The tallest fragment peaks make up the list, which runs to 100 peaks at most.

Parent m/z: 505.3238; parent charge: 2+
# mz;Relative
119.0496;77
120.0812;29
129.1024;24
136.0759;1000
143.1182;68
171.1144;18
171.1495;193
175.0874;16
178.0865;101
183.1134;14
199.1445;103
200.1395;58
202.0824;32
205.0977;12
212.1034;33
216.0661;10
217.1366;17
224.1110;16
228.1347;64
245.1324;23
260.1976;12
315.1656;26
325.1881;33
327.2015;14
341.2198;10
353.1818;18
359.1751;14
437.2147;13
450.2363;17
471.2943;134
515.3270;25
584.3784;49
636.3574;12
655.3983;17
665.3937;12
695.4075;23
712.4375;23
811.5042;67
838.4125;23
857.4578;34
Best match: VVVQLPNIK [0.99]
Molecular formula: C47H84N12O12; Precursor error: -0.1 ppm; Backbone bonds with an ion: 5 of 8; From protein: 2,3-dihydroxybenzoate-AMP ligase (dhbE, P40871); Protein's organism: Bacillus subtilis
Peaks accounted for:
mz,ion
171.1495,a2
471.2943,y4
199.1445,b2
811.5042,y7
584.3784,y5
325.1881,internal LPN
129.1024,y1-H2O
712.4375,y6
695.4075,y6-NH3
327.2015,internal VVQ
260.1976,y2
341.2198,internal VQL

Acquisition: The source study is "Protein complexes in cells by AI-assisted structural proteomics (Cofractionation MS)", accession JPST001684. Source organism: Bacillus subtilis subsp. subtilis str. 168. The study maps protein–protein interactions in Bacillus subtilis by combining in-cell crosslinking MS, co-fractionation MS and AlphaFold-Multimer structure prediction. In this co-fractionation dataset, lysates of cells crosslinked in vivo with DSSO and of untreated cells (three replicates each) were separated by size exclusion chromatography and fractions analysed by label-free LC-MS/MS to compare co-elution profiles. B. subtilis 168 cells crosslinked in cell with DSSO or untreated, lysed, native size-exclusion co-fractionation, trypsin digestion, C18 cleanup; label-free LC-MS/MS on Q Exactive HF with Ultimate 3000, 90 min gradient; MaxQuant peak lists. Experimental condition: strain: 168. Protein cleavage by trypsin.